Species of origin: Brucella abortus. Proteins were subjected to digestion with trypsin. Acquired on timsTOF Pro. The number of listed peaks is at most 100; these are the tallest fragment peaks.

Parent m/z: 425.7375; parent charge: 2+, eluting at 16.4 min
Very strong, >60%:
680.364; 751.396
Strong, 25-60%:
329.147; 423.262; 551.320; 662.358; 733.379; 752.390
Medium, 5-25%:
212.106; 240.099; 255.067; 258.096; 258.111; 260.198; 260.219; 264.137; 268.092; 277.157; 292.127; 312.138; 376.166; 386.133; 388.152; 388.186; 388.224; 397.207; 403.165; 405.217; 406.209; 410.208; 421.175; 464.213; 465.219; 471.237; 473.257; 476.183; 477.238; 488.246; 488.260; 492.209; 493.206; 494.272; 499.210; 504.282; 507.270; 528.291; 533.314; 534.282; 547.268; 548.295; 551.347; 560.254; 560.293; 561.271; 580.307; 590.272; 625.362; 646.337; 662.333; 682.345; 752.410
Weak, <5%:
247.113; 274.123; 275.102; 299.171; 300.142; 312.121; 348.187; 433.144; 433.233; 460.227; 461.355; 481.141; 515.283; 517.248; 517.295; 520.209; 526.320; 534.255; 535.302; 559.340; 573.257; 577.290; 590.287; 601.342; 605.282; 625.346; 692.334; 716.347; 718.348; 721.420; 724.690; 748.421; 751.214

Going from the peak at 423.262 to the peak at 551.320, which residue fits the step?
The separation is 128.058, consistent with glutamine (Q) at residue mass 128.059.

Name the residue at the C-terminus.
K = lysine.

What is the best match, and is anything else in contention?
VAEQYLK
Confidence: 0.98

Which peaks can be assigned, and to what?
260.20  y2+
423.26  y3+
551.32  y4+
680.36  y5+
751.40  y6+
533.31  y4-H2O+
662.36  y5-H2O+
410.21  b4-H2O+
329.15  internal AEQ
403.17  internal EQY-H2O
405.22  internal QYL
421.18  internal EQY
492.21  internal AEQY
534.26  internal EQYL